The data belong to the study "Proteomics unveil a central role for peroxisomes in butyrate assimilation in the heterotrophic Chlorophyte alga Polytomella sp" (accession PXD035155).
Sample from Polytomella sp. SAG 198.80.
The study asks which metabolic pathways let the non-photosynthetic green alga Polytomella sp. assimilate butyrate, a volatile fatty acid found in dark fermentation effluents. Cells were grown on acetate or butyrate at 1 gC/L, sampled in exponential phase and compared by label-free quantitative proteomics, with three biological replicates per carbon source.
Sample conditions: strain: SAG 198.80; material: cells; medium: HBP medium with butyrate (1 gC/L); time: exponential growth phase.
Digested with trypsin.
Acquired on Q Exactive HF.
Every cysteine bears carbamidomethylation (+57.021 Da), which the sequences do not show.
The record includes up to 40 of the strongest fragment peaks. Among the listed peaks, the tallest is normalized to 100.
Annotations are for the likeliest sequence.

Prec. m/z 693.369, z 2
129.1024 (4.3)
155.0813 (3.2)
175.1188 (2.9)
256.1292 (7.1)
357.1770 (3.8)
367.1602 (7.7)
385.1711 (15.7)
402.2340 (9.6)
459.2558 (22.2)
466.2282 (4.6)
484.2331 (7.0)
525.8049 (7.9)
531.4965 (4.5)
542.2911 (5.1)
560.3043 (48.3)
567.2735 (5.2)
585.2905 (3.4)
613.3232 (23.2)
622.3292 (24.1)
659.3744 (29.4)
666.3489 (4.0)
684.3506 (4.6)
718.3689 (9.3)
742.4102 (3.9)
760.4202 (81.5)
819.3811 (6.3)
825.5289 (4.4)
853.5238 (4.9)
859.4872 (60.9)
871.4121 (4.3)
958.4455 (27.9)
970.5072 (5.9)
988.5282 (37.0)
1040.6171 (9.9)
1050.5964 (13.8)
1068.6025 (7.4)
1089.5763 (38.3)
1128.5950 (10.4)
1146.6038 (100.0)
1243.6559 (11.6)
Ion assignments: 402.2340 [y4] | 459.2558 [y5 +G] | 560.3043 [y6 +T] | 659.3744 [y7 +V] | 760.4202 [y8 +T] | 859.4872 [y9 +V] | 988.5282 [y10 +E] | 1089.5763 [y11 +T] | 1146.6038 [y12 +G] | 1243.6559 [y13 +P] | 622.3292 [y13^2] | 129.1024 [y1-18] | 542.2911 [y6-18] | 742.4102 [y8-18] | 1128.5950 [y12-18] | 613.3232 [y13-18^2] | 155.0813 [internal-PG] | 256.1292 [internal-PGT] | 357.1770 [internal-TGPT] | 385.1711 [internal-PGTE] | 585.2905 [internal-PGTEVT]
Rank 1: AAPGTEVTVTGPTGK (very high)
PTMs: none; Formula: C59H100N16O22; Monoisotopic mass: 1384.7198 Da; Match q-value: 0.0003; Protein match: ferredoxin--NADP(+) reductase (PPAR00522_LOCUS18055, A0A7S0YNY5); Location: 174-188; Precursor neutral mass: 1384.723 Da; Order not shown by the fragments: P12-K15